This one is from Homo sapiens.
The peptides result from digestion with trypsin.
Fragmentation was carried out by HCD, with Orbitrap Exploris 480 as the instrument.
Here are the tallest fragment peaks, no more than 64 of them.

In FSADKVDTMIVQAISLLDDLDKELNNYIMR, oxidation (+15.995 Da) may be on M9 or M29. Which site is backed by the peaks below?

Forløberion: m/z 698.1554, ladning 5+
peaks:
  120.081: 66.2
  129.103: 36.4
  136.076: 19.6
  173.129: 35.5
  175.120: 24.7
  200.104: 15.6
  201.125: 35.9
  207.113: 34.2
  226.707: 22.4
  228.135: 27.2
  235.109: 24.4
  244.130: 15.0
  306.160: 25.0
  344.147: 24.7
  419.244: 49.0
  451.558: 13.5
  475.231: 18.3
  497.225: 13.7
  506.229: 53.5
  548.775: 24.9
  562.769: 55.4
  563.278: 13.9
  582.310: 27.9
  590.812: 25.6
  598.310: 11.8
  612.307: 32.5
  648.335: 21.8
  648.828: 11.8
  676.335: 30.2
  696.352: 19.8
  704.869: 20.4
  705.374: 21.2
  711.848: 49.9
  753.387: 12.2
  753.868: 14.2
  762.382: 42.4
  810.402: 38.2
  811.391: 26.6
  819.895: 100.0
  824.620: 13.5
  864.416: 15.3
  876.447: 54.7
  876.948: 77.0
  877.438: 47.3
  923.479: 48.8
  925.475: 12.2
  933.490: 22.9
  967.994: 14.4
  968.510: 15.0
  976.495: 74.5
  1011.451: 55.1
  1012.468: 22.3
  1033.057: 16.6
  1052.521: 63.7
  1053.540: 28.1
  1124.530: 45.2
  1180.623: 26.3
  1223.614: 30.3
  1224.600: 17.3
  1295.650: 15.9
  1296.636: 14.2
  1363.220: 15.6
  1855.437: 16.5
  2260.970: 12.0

The ion evidence from y13(2+) at 819.895, y16(2+) at 976.495 and y8 at 1052.521 matches a modified M9 and not a modification on M29. The answer is M9, corresponding to FSADKVDTM[Oxidation]IVQAISLLDDLDKELNNYIMR.

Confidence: near certain
Peaks accounted for:
| m/z | ion |
|---|---|
| 120.081 | imm. F |
| 136.076 | imm. Y |
| 173.129 | int. IS-28 |
| 175.120 | y1 |
| 200.104 | int. QA |
| 201.125 | int. IS |
| 207.113 | a2 |
| 228.135 | int. VQ |
| 235.109 | b2 |
| 244.130 | int. DK |
| 306.160 | y2 |
| 344.147 | int. LDD |
| 419.244 | y3 |
| 497.225 | b9-18(2+) |
| 506.229 | b9(2+) |
| 562.769 | b10(2+) |
| 582.310 | y4 |
| 590.812 | y9(2+) |
| 612.307 | b11(2+) |
| 648.335 | b6 |
| 676.335 | b12(2+) |
| 696.352 | y5 |
| 704.869 | y11(2+) |
| 705.374 | y11(2+)+i |
| 711.848 | b13(2+) |
| 753.387 | y12-18(2+) |
| 753.868 | y12-17(2+) |
| 762.382 | y12(2+) |
| 810.402 | y6 |
| 811.391 | y13-17(2+) |
| 819.895 | y13(2+) |
| 864.416 | b8 |
| 876.447 | y14(2+) |
| 876.948 | y14(2+)+i |
| 923.479 | y7 |
| 967.994 | y16-17(2+) |
| 976.495 | y16(2+) |
| 1011.451 | b9 |
| 1052.521 | y8 |
| 1124.530 | b10 |
| 1180.623 | y9 |
| 1223.614 | b11 |
| 1295.650 | y10 |